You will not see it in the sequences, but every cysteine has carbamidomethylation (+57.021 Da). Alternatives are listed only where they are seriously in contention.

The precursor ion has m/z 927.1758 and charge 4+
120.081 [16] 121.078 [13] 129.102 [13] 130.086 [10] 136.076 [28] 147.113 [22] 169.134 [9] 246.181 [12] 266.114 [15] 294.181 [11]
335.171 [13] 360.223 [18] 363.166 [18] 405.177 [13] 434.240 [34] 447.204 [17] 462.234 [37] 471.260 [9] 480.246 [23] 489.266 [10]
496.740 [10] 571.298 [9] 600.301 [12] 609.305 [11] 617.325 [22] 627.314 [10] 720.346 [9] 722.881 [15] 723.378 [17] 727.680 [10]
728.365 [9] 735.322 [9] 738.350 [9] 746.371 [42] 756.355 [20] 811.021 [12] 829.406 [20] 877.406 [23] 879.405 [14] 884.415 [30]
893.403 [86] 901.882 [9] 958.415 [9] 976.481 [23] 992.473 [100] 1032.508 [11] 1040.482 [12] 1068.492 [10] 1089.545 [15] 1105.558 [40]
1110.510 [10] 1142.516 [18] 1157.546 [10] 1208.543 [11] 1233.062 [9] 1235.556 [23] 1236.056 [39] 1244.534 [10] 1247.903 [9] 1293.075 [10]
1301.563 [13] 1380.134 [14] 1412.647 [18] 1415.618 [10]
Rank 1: EGPPVFEQPEMTYEKLMEYGNMLVM(+15.99)EQENVK, highly likely, 95%
Elemental formula: C162H249N37O54S4
Mass error: -0.5 ppm
Bonds covered: 17 of 30
Protein: Ribulose bisphosphate carboxylase/oxygenase activase, chloroplastic (RCA, P10896)
Protein's organism: Arabidopsis thaliana
Precursor neutral mass: 3704.674 Da
Annotation:
120.081 [16] [Imm-F] 121.078 [13] [unassigned] 129.102 [13] [y1-H2O] 130.086 [10] [y1-NH3] 136.076 [28] [Imm-Y] 147.113 [22] [y1] 169.134 [9] [unassigned] 246.181 [12] [y2] 266.114 [15] [b3-H2O] 294.181 [11] [internal-PPV]
335.171 [13] [unassigned] 360.223 [18] [y3] 363.166 [18] [b4-H2O] 405.177 [13] [internal-FEQ] 434.240 [34] [unassigned] 447.204 [17] [y7^2] 462.234 [37] [b5-H2O] 471.260 [9] [y4-H2O] 480.246 [23] [b5] 489.266 [10] [y4]
496.740 [10] [y8^2] 571.298 [9] [unassigned] 600.301 [12] [y5-NH3] 609.305 [11] [b6-H2O] 617.325 [22] [y5] 627.314 [10] [b6] 720.346 [9] [unassigned] 722.881 [15] [unassigned] 723.378 [17] [unassigned] 727.680 [10] [unassigned]
728.365 [9] [y6-H2O] 735.322 [9] [unassigned] 738.350 [9] [b7-H2O] 746.371 [42] [y6] 756.355 [20] [b7] 811.021 [12] [unassigned] 829.406 [20] [y7-CH4SO] 877.406 [23] [unassigned] 879.405 [14] [unassigned] 884.415 [30] [b8]
893.403 [86] [y7] 901.882 [9] [unassigned] 958.415 [9] [unassigned] 976.481 [23] [unassigned] 992.473 [100] [y8] 1032.508 [11] [unassigned] 1040.482 [12] [unassigned] 1068.492 [10] [b18^2] 1089.545 [15] [unassigned] 1105.558 [40] [y9]
1110.510 [10] [b10] 1142.516 [18] [unassigned] 1157.546 [10] [unassigned] 1208.543 [11] [unassigned] 1233.062 [9] [y20^2] 1235.556 [23] [b21^2] 1236.056 [39] [b21^2 iso1] 1244.534 [10] [unassigned] 1247.903 [9] [unassigned] 1293.075 [10] [unassigned]
1301.563 [13] [unassigned] 1380.134 [14] [unassigned] 1412.647 [18] [unassigned] 1415.618 [10] [unassigned]

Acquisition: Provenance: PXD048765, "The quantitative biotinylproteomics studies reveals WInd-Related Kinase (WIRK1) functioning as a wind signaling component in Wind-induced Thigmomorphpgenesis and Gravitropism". Source species: Arabidopsis thaliana. The sample: material: aerial parts; treatment: wind 4 m/s for 5 min; genotype: MKK1-TurboID transgenic. Acquired on Orbitrap Fusion Lumos.